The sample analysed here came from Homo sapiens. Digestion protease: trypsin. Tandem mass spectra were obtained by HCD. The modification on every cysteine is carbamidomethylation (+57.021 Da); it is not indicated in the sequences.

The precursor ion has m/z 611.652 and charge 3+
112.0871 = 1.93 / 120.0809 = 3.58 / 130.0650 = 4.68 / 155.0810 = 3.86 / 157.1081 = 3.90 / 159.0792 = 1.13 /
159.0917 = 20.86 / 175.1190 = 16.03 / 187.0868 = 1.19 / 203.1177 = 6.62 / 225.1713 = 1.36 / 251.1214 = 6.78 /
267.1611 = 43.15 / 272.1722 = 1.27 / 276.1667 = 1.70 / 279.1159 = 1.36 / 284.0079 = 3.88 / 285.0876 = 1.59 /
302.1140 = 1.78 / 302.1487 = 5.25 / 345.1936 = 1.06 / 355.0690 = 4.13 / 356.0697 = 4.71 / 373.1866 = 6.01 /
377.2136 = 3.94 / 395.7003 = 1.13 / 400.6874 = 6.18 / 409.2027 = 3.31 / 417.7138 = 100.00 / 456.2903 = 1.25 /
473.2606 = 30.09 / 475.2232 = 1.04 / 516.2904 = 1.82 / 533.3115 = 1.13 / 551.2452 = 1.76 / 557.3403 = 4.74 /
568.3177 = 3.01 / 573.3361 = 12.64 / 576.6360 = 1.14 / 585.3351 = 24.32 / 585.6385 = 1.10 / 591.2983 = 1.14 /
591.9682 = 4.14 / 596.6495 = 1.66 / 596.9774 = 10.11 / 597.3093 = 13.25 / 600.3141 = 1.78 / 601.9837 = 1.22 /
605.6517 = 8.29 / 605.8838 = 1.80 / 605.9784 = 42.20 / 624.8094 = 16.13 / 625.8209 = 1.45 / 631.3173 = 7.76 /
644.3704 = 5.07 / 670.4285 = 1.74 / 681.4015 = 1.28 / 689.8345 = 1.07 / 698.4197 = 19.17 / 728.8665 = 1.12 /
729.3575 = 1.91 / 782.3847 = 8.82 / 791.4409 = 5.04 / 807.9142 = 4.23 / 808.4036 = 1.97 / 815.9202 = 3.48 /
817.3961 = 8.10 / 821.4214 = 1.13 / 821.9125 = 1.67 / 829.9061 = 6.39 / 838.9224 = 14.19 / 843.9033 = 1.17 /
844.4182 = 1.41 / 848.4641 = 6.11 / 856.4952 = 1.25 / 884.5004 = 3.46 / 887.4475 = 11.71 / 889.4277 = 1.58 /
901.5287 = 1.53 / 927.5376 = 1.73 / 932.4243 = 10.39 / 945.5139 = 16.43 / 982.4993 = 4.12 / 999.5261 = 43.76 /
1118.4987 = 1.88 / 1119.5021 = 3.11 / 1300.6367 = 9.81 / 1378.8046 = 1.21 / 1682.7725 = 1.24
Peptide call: RLSVEIWDWDRTTR
Confidence: confident, 99%
Intensity explained: 65% | From protein: Protein kinase C alpha type (PRKCA, P17252) | Location: 239-252 | Species: Homo sapiens | Precursor neutral mass: 1831.934 Da | Residues whose order the peaks leave open: S3-V4, W9-D10
Ions assigned: y6++ (417.7138) | b8 (999.5261) | y4++ (267.1611) | prec-NH3+++ (605.9784) | b5 (585.3351) | Imm-W (159.0917) | b6 (698.4197) | y9++ (624.8094) | y1 (175.1190) | y13++ (838.9224) | y7-NH3 (932.4243) | b10 (1300.6367) | y12++ (782.3847) | prec-H2O+++ (605.6517) | y6-NH3 (817.3961) | y5-NH3 (631.3173) | a5 (557.3403) | b8-NH3 (982.4993) | y3 (377.2136) | y1-H2O (157.1081) | b7 (884.5004) | y6-NH3++ (409.2027) | Imm-R-NH3 (112.0871) | y8-NH3 (1118.4987) | y4-NH3 (516.2904) | internal WD (302.1140) | a6 (670.4285) | y2 (276.1667) | b4 (456.2903) | y4 (533.3115) | b11++ (728.8665) | y7++ (475.2232)